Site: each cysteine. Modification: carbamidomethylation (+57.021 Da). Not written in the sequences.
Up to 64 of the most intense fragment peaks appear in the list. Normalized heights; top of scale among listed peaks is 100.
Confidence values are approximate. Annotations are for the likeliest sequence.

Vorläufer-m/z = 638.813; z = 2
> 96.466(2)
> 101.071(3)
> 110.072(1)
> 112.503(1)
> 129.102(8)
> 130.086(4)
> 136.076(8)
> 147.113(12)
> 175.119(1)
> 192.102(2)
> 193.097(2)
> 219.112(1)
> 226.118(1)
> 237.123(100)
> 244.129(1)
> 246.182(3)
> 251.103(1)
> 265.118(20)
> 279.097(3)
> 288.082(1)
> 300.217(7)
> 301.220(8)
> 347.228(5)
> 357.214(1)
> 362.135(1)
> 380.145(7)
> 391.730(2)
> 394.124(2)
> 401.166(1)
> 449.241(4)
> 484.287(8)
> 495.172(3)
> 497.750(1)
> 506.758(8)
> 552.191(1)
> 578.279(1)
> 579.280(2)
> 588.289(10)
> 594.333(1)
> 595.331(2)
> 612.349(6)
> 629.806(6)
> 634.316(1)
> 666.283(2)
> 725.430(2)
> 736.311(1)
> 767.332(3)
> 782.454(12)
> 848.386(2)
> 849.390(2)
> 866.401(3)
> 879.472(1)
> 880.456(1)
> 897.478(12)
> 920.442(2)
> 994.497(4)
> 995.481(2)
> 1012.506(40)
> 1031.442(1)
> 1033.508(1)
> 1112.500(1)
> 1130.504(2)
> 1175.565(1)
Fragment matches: 147.113 is y1 +K, 246.182 is y2 +V, 347.228 is y3 +T, 484.287 is y4 +H, 612.349 is y5 +Q, 725.430 is y6 +L, 782.454 is y7 +G, 391.730 is y7^2+, 897.478 is y8 +D, 449.241 is y8^2+, 1012.506 is y9 +D, 506.758 is y9^2+, 1175.565 is y10 +Y, 588.289 is y10^2+, 265.118 is b2 +TY, 380.145 is b3 +D, 495.172 is b4 +D, 552.191 is b5 +G, 1031.442 is b9, 1130.504 is b10 +V, 129.102 is y1-H2O, 130.086 is y1-NH3, 594.333 is y5-H2O, 879.472 is y8-H2O, 880.456 is y8-NH3, 994.497 is y9-H2O, 995.481 is y9-NH3, 497.750 is y9-H2O^2+, 579.280 is y10-H2O^2+, 362.135 is b3-H2O, 1112.500 is b10-H2O, 237.123 is a2, 629.806 is precursor-H2O^2+, 251.103 is internal YD-CO, 279.097 is internal YD, 288.082 is internal DDG, 394.124 is internal YDD, 401.166 is internal DDGL, 101.071 is imm Q, 110.072 is imm H, 136.076 is imm Y
Peptide candidates:
1. TYDDGLQHTVK - 0.99
Modified residues: none | Molecular formula: C55H85N15O20 | Calculated monoisotopic mass: 1275.6095 Da | Cleavages seen: 10 of 10 | Protein match: Lam-3 (WBGene00109058, A0A2A6BM23) | Location: 2204-2214 | Observed mass: 1275.611 Da

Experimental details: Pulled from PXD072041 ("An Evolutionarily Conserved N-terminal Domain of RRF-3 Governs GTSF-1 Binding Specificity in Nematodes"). Organisms in this study: Caenorhabditis briggsae and Pristionchus pacificus. Peptides were generated by digestion with trypsin. Spectra were recorded on Q Exactive Plus using HCD fragmentation.